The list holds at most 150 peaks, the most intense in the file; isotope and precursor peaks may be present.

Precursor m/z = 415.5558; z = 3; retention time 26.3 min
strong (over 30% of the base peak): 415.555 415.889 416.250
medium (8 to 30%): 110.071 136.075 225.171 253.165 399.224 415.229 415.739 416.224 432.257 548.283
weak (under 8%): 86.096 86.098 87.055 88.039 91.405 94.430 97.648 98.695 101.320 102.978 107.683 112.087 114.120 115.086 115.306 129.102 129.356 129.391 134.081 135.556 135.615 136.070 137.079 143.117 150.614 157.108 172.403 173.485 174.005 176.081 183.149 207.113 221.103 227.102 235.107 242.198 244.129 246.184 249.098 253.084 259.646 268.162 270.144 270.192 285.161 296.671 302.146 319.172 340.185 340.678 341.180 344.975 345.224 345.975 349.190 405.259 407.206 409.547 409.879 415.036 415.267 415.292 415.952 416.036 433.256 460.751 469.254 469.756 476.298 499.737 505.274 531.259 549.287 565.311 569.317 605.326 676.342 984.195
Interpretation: RLYDQHIRGS, almost certain
PTMs: none
Molecular formula: C53H85N19O16
Calculated mass: 1243.6422 Da
Precursor mass error: +2.7 ppm
Bonds covered: 5 of 9
From protein: Tripartite motif-containing protein 2 (TRIM2, Q9C040)
Organism: Homo sapiens
Precursor neutral mass: 1243.646 Da
Peak identities:
p³⁺: 415.555
p³⁺ iso1: 415.889
b4: 548.283
imm. H: 110.071
y4: 432.257
imm. Y: 136.075
b2-NH3: 253.165
p³⁺ iso2: 416.224
y6-NH3²⁺: 340.678
y3: 319.172
y5: 569.317
imm. L/I: 86.096
b4 iso1: 549.287
y4 iso1: 433.256
b5: 676.342
b2: 270.192
y6-H2O²⁺: 340.185
y5²⁺: 285.161
a2: 242.198
imm. R-NH3: 112.087
b6²⁺: 407.206
imm. Y iso1: 137.079
a3: 405.259
p-H2O³⁺: 409.547
y6²⁺: 349.190
p-H2O³⁺ iso1: 409.879
b4-NH3: 531.259
y6-NH3²⁺ iso1: 341.180
y3-NH3: 302.146
y1-H2O: 88.039

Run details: The sample was taken from Homo sapiens. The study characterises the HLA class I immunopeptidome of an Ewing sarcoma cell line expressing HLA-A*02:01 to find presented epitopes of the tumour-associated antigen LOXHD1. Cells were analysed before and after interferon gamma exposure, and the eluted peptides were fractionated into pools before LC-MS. Conditions of this sample: run type: fraction series; strain: SK-N-MC expressing HLA-A*02:01; material: cells; health: Ewing sarcoma; treatment: interferon gamma; dose: 100 IU/mL; time: 24 h; extract: HLA class I peptides (bb7.2 immunoprecipitation); fraction: 1. The spectra come from peptides that were not subjected to protease digestion. The mass spectrometer used was Orbitrap Fusion, with HCD as the fragmentation method.